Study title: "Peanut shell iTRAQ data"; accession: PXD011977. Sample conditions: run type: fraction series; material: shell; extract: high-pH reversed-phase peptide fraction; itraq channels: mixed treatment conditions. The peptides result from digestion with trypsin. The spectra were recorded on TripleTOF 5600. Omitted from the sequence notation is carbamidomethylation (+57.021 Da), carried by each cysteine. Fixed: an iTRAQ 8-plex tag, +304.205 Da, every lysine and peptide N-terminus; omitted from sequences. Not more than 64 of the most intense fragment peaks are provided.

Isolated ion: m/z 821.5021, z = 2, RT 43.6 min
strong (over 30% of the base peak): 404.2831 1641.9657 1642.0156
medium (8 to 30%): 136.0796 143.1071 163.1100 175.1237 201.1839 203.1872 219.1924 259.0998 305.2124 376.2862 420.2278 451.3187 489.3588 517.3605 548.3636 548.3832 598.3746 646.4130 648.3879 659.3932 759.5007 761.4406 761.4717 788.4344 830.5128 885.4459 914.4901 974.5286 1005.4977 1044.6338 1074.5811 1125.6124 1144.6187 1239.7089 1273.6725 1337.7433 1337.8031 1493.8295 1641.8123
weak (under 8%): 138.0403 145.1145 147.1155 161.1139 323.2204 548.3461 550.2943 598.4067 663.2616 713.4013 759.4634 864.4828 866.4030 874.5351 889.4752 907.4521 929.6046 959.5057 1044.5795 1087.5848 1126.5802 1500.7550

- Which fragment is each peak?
  451.3187 (y1 +K) | 713.4013 (y3 +DF) | 404.2831 (b1 +V) | 517.3605 (b2 +I) | 646.4130 (b3 +E) | 759.5007 (b4 +L) | 830.5128 (b5 +A) | 929.6046 (b6 +V) | 1044.6338 (b7 +D) | 376.2862 (a1) | 1642.0156 (p) | 305.2124 (whole tag)

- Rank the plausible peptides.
  VIELAVDFK
Probability: 99%